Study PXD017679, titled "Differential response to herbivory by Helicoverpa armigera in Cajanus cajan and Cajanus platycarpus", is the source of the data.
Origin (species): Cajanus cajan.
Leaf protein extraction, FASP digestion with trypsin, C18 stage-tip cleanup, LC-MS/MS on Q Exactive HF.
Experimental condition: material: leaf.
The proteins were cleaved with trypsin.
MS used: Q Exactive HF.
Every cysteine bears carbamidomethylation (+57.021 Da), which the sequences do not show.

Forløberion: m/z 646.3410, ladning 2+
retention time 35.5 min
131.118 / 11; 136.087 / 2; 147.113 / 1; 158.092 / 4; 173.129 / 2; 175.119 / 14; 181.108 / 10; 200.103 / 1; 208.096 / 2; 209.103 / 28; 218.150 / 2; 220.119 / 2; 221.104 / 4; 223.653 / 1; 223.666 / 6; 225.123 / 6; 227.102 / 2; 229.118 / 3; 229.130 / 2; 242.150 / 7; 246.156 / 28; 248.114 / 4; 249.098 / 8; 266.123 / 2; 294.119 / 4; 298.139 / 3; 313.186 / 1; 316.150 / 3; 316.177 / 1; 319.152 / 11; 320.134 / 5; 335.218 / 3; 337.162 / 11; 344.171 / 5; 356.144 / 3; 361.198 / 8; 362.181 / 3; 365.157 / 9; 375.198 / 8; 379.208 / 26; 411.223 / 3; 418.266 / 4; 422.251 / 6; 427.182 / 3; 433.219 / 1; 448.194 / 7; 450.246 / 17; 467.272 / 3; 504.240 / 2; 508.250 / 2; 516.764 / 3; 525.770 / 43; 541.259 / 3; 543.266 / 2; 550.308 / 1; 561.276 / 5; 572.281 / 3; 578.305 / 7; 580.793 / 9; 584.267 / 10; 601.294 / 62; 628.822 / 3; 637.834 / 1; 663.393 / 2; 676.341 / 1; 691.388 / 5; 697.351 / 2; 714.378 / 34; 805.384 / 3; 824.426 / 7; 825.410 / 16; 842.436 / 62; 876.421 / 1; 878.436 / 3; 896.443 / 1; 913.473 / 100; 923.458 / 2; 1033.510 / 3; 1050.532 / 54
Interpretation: LQHAQLPEEAR, probability 99%
Formula: C55H90N18O18
Theoretical neutral mass: 1290.6680 Da
Mass error: -0.5 ppm
Share of listed intensity explained: 82%
Backbone bonds with an ion: 9 of 10
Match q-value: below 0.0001
Precursor neutral mass: 1290.667 Da
Peak assignments:
  158.09 y1-NH3
  175.12 y1
  181.11 internal HA-CO
  200.10 internal AQ
  209.10 internal HA
  225.12 b2-NH3
  227.10 internal PE
  229.13 y2-NH3
  242.15 b2
  246.16 y2
  266.12 internal QH
  313.19 internal AQL
  337.16 internal QHA
  356.14 internal PEE
  361.20 b3-H2O
  362.18 b3-NH3
  375.20 y3
  379.21 b3
  422.25 a4
  427.18 internal PEEA
  433.22 b4-NH3
  450.25 b4
  504.24 y4
  516.76 y9-H2O++
  525.77 y9++
  550.31 a5
  561.28 b5-NH3
  578.31 b5
  580.79 y10-H2O++
  584.27 y5-NH3
  601.29 y5
  637.83 precursor-NH3++
  663.39 a6
  691.39 b6
  697.35 y6-NH3
  714.38 y6
  824.43 y7-H2O
  825.41 y7-NH3
  842.44 y7
  896.44 y8-NH3
  913.47 y8
  1033.51 y9-NH3
  1050.53 y9